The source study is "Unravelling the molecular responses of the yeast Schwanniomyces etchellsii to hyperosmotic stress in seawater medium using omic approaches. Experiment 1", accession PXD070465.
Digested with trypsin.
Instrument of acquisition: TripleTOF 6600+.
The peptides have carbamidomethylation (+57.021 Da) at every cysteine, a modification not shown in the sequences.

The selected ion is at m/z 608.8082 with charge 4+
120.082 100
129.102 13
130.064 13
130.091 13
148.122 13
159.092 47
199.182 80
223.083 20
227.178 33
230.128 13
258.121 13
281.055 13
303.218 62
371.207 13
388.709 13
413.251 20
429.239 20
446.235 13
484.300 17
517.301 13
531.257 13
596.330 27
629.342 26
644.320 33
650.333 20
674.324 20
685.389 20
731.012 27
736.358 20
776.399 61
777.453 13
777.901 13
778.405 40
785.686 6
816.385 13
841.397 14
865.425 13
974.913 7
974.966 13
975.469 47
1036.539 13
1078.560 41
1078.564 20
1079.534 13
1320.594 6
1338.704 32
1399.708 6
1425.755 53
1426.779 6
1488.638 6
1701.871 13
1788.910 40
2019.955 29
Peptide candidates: {"LIWACSFESFLSSKFPNDKR": 0.99}
Mods: only the fixed ones
Theoretical neutral mass: 2431.1995 Da
Error: +1.7 ppm
Precursor neutral mass: 2431.204 Da
Assignments: {"120.08": "imm(F)", "159.09": "imm(W)", "199.18": "a2", "227.18": "b2", "303.22": "y2", "371.21": "internal-IWA", "388.71": "y6++", "413.25": "b3", "484.30": "b4", "596.33": "y10++", "629.34": "y5", "644.32": "b5", "776.40": "y6", "777.90": "y13++", "974.97": "y16++", "1078.56": "y9", "1338.70": "y11", "1425.76": "y12", "1701.87": "y14", "1788.91": "y15", "2019.96": "y17"}